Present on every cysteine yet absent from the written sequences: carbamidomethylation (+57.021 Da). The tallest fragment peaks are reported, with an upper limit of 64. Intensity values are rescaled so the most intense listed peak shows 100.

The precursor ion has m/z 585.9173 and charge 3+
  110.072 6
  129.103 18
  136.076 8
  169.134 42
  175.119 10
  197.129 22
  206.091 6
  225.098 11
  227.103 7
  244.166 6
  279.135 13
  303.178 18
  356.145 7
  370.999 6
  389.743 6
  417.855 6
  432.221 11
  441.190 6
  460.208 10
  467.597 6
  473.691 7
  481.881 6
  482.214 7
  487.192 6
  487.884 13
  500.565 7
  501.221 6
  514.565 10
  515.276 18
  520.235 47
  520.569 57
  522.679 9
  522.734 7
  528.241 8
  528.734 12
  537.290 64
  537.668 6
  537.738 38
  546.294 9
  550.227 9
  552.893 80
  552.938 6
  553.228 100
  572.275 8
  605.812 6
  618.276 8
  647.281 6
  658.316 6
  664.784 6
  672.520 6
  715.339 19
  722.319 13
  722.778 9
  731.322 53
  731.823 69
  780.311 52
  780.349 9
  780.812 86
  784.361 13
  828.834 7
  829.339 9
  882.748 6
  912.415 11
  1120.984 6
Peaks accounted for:
m/z 175.119: y1 +R
m/z 303.178: y2 +Q
m/z 432.221: y3 +E
m/z 658.316: y5 +PE
m/z 715.339: y6 +G
m/z 780.311: y13 2+
m/z 828.834: y14 2+ +P
m/z 552.893: y14 3+
m/z 197.129: b2 +VP
m/z 784.361: y7-H3PO4
m/z 912.415: y8-H3PO4
m/z 618.276: y11-H3PO4 2+
m/z 722.778: y12-H2O 2+
m/z 731.322: y13-H3PO4 2+
m/z 169.134: a2
m/z 356.145: PEE internal
m/z 550.227: PEEGH internal
m/z 647.281: PPEEGH internal
m/z 110.072: immonium H
m/z 553.228: y14 3+ isotope
m/z 731.823: y13-H3PO4 2+ isotope
m/z 780.812: y13 2+ isotope
m/z 829.339: y14 2+ isotope
Match: VPPEEGHQS(+79.97)GPEEQR 0.99
Mods: phosphorylation on S9
Monoisotopic mass: 1754.7261 Da
Precursor mass error: +2.3 ppm
Intensity explained: 56%
Bonds covered: 7 of 14
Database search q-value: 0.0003
Neutral mass: 1754.730 Da
Stretches of unproven order: P3-S9, P11-E12

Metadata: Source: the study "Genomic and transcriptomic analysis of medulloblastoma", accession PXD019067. The sample analysed here came from Mus musculus. Sample details: material: cerebellar neural progenitor cells (primary culture); extract: phosphopeptides. The proteins had been digested by trypsin. Instrument = LTQ Orbitrap Elite.